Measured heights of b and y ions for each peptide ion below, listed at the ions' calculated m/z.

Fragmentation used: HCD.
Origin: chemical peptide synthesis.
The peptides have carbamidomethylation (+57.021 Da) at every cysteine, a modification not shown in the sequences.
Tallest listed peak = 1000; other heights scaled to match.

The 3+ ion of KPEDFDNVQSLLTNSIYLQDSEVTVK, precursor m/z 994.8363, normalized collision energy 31
147.1128=408 y1+,226.1550=60 b2+,246.1812=171 y2+,347.2289=652 y3+,446.2973=299 y4+,
575.3399=104 y5+,580.7646=109 b10++,637.3066=267 b11++,662.3719=464 y6+,693.8486=116 b12++,
744.3724=85 b13++,777.3989=712 y7+,801.3939=150 b14++,844.9099=76 b15++,855.4514=75 y15++,
905.4575=984 y8+,1018.5415=1000 y9+,1019.5388=545 y18++,1073.4899=147 b9+,1160.5219=85 b10+,
1181.6049=882 y10+,1183.6079=126 y21++,1273.6060=342 b11+,1294.6890=91 y11+,1386.6899=331 b12+,
1596.8115=230 y14+,1709.8956=69 y15+

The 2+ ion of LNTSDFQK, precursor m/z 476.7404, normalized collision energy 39
147.1128=681 y1+,228.1343=759 b2+,275.1714=584 y2+,329.1819=34 b3+,422.2398=1000 y3+,
537.2667=547 y4+,624.2988=557 y5+,725.3464=590 y6+,839.3893=378 y7+

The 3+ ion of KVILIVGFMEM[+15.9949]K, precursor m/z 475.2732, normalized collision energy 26
147.1128=42 y1+,228.1707=10 b2+,277.6193=30 y4++,294.1482=97 y2+,333.7493=42 b6++,
341.2547=70 b3+,351.1535=92 y5++,379.6642=15 y6++,423.1908=108 y3+,429.1984=69 y7++,
454.3388=370 b4+,554.2313=400 y4+,567.4229=1000 b5+,666.4913=83 b6+,701.2997=188 y5+,
723.5127=148 b7+,758.3212=772 y6+,857.3896=166 y7+,870.5811=44 b8+

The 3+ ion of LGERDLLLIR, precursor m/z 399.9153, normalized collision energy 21
144.6051=1 y2++,171.1128=18 b2+,175.1190=21 y1+,201.1472=28 y3++,257.6892=23 y4++,
286.1454=27 b5++,288.2030=101 y2+,314.2312=2 y5++,342.6874=28 b6++,399.2294=22 b7++,
401.2871=319 y3+,449.7953=17 y7++,455.7715=5 b8++,456.2565=3 b4+,514.3166=100 y8++,
514.3712=51 y4+,542.8273=1000 y9++,571.2834=43 b5+,627.4552=9 y5+,684.3675=166 b6+,
742.4822=3 y6+,797.4516=60 b7+,910.5356=7 b8+

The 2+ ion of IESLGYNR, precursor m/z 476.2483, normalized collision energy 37
175.1190=168 y1+,243.1339=300 b2+,289.1619=50 y2+,311.6690=5 y5++,330.1660=65 b3+,
452.2252=70 y3+,509.2467=458 y4+,622.3307=160 y5+,709.3628=1000 y6+,838.4053=339 y7+

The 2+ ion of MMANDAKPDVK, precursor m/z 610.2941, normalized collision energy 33
147.1128=600 y1+,246.1812=1000 y2+,263.0883=522 b2+,334.1254=204 b3+,361.2082=33 y3+,
443.7351=103 y8++,448.1683=39 b4+,458.2609=761 y4+,479.2536=275 y9++,544.7739=216 y10++,
563.1953=97 b5+,657.3930=279 y6+,762.3273=39 b7+,772.4199=207 y7+,886.4629=323 y8+,
957.5000=730 y9+,974.4070=295 b9+,1073.4755=73 b10+,1088.5405=153 y10+